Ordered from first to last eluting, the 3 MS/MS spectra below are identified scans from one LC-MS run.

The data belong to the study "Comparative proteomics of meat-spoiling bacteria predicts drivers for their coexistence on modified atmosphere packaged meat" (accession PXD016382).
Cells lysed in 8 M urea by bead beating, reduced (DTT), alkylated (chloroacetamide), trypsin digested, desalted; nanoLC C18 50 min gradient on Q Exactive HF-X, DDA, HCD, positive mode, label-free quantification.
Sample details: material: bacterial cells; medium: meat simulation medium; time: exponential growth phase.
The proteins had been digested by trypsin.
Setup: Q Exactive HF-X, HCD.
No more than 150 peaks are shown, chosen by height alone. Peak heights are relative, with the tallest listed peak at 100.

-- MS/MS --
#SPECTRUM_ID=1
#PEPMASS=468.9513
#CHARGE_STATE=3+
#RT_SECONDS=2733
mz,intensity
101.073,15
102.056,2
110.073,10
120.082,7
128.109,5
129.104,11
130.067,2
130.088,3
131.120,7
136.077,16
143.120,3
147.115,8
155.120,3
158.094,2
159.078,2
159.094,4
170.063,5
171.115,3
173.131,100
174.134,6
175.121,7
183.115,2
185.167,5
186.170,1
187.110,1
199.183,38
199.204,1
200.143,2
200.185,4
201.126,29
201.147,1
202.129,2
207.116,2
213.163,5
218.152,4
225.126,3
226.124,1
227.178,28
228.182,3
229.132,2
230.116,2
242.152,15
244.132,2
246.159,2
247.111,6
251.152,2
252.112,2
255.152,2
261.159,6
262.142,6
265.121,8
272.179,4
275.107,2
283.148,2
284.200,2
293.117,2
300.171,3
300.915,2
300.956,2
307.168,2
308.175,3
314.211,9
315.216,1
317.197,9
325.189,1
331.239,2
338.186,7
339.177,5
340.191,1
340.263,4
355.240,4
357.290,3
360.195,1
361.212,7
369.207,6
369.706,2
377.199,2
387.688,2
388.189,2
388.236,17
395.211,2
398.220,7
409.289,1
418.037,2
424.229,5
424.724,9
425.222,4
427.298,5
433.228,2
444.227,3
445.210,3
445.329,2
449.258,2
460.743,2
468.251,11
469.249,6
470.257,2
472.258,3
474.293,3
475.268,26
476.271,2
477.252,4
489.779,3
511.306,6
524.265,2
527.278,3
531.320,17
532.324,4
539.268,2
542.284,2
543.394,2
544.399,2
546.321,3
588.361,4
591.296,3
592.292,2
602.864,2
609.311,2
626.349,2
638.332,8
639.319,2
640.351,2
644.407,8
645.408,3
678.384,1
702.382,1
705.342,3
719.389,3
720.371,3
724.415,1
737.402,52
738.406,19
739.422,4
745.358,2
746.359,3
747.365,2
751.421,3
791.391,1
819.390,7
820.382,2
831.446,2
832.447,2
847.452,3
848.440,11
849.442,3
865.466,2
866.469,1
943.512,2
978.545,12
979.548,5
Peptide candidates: {"TVLILQPELHNK": 0.99}
Identified fragments: 147.115 y1; 261.159 y2; 398.220 y3; 511.306 y4; 640.351 y5; 737.402 y6; 369.207 y6^2+; 865.466 y7; 978.545 y8; 489.779 y8^2+; 546.321 y9^2+; 602.864 y10^2+; 201.126 b2; 314.211 b3; 427.298 b4; 129.104 y1-H2O; 130.088 y1-NH3; 244.132 y2-NH3; 719.389 y6-H2O; 720.371 y6-NH3; 847.452 y7-H2O; 848.440 y7-NH3; 424.229 y7-H2O^2+; 424.724 y7-NH3^2+; 183.115 b2-H2O; 409.289 b4-H2O; 173.131 a2; 185.167 int(VL-CO); 199.183 int(LI-CO); 213.163 int(VL); 226.124 int(QP); 227.178 int(LI); 242.152 int(LQ); 251.152 int(LH); 252.112 int(HN); 340.191 int(PEL); 340.263 int(LIL); 355.240 int(ILQ); 468.251 int(LQPE); 477.252 int(PELH); 591.296 int(PELHN); 101.073 immonium Q; 102.056 immonium E; 110.073 immonium H; 174.134 a2 M+1; 186.170 int(VL-CO) M+1; 200.185 int(LI-CO) M+1; 202.129 b2 M+1; 228.182 int(LI) M+1; 315.216 b3 M+1; 369.706 y6^2+ M+1; 425.222 y7-NH3^2+ M+1; 738.406 y6 M+1; 849.442 y7-NH3 M+1; 866.469 y7 M+1; 979.548 y8 M+1

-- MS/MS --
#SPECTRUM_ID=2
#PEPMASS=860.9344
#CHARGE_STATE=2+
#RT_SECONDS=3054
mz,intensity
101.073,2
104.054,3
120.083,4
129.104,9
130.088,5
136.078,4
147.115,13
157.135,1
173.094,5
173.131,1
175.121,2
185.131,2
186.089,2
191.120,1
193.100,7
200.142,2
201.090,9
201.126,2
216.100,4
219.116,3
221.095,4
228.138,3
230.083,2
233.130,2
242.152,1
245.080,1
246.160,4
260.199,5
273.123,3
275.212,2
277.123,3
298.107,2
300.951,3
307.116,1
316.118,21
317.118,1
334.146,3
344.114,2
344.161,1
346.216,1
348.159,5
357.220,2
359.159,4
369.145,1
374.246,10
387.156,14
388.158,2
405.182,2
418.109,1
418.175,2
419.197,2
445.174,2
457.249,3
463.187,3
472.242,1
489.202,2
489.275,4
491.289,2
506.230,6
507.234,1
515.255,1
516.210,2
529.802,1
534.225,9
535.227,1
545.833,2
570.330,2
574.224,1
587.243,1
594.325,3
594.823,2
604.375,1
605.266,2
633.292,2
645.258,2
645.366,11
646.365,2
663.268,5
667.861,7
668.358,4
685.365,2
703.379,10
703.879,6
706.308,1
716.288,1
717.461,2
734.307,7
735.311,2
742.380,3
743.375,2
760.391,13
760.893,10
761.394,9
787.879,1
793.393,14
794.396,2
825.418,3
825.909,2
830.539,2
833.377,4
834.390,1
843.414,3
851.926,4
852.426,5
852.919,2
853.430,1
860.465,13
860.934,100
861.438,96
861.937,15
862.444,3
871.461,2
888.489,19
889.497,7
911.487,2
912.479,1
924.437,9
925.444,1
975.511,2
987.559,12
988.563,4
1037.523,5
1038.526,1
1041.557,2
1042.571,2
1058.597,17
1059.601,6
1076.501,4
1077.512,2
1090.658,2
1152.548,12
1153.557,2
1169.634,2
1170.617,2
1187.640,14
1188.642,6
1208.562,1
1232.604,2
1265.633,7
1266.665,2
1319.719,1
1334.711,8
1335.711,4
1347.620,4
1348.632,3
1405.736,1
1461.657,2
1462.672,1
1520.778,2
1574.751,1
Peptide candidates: {"AEDAFEAVKDGVDNLK": 0.99}
Identified fragments: 147.115 y1; 260.199 y2; 374.246 y3; 489.275 y4; 645.366 y6; 760.391 y7; 888.489 y8; 987.559 y9; 1058.597 y10; 529.802 y10^2+; 1187.640 y11; 594.325 y11^2+; 1334.711 y12; 667.861 y12^2+; 1405.736 y13; 703.379 y13^2+; 1520.778 y14; 825.418 y15^2+; 201.090 b2; 316.118 b3; 387.156 b4; 534.225 b5; 663.268 b6; 734.307 b7; 833.377 b8; 1076.501 b10; 1232.604 b12; 1347.620 b13; 1461.657 b14; 1574.751 b15; 787.879 b15^2+; 129.104 y1-H2O; 130.088 y1-NH3; 357.220 y3-NH3; 472.242 y4-NH3; 570.330 y5-H2O; 742.380 y7-H2O; 871.461 y8-NH3; 1169.634 y11-H2O; 1170.617 y11-NH3; 298.107 b3-H2O; 369.145 b4-H2O; 516.210 b5-H2O; 645.258 b6-H2O; 173.094 a2; 359.159 a4; 506.230 a5; 706.308 a7; 851.926 precursor-H2O^2+; 852.426 precursor-NH3^2+; 860.934 precursor^2+; 191.120 int(AF-CO); 200.142 int(NL-CO); 219.116 int(AF); 228.138 int(NL); 245.080 int(ED); 277.123 int(FE); 334.146 int(DAF); 348.159 int(AFE); 419.197 int(AFEA); 463.187 int(EDAF); 120.083 immonium F; 317.118 b3 M+1; 388.158 b4 M+1; 507.234 a5 M+1; 535.227 b5 M+1; 594.823 y11^2+ M+1; 646.365 y6 M+1; 668.358 y12^2+ M+1; 703.879 y13^2+ M+1; 735.311 b7 M+1; 761.394 y7 M+1; 861.438 precursor^2+ M+1; 861.937 precursor^2+ M+2; 862.444 precursor^2+ M+3; 889.497 y8 M+1; 988.563 y9 M+1; 1059.601 y10 M+1; 1077.512 b10 M+1; 1188.642 y11 M+1; 1335.711 y12 M+1; 1348.632 b13 M+1; 1462.672 b14 M+1
Probably co-isolated: LASGQIDIMPTYADAR/2 at m/z 861.44, with 175.121 y1; 185.131 b2; 246.160 y2; 457.249 b5; 793.393 y7; 924.437 y8; 1037.523 y9; 1152.548 y10; 1265.633 y11

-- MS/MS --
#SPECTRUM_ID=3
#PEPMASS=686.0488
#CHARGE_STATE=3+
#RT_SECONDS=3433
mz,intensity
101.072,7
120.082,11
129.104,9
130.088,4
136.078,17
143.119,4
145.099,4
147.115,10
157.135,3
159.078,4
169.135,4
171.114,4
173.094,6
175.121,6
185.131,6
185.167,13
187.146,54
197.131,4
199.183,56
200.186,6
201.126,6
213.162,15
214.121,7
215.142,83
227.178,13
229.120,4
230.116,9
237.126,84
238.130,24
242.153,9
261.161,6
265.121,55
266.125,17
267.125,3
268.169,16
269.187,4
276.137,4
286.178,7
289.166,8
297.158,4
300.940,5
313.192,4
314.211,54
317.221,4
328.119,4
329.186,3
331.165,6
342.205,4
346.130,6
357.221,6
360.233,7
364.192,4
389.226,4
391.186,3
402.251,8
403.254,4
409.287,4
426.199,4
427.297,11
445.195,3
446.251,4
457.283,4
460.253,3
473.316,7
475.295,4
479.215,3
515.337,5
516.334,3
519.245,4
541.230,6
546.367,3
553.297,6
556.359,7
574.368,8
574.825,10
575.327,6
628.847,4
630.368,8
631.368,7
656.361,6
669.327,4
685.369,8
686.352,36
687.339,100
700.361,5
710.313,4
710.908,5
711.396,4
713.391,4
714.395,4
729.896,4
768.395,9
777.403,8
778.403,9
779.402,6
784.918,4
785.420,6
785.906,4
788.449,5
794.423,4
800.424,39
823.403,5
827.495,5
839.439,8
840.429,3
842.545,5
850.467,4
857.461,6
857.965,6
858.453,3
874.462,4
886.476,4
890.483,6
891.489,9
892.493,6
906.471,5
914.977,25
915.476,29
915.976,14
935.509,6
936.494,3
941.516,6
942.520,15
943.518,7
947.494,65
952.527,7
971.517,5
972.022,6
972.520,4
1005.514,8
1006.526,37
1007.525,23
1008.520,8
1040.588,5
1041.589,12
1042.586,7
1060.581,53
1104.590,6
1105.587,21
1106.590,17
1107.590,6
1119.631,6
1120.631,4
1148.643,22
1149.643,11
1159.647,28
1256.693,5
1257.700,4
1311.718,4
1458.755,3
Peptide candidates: {"ATLALQFYPVLAGSAYKDK": 0.90}
Identified fragments: 147.115 y1; 553.297 y4; 768.395 y7; 839.439 y8; 952.527 y9; 1148.643 y11; 574.825 y11^2+; 1311.718 y12; 656.361 y12^2+; 1458.755 y13; 729.896 y13^2+; 850.467 y15^2+; 942.520 y17^2+; 173.094 b2; 286.178 b3; 357.221 b4; 129.104 y1-H2O; 130.088 y1-NH3; 935.509 y9-NH3; 784.918 y14-H2O^2+; 785.420 y14-NH3^2+; 268.169 b3-H2O; 890.483 b8-H2O; 891.489 b8-NH3; 145.099 a2; 101.072 immonium Q; 120.082 immonium F; 136.078 immonium Y; 575.327 y11^2+ M+1; 892.493 b8-NH3 M+1; 1149.643 y11 M+1
Probably co-isolated: TYVDLM[Oxidation]DLLNR/2 at m/z 684.85, with 175.121 y1; 265.121 b2; 289.166 y2; 364.192 b3; 402.251 y3; 515.337 y4; 630.368 y5; 777.403 y6; 1005.514 y8; 1104.590 y9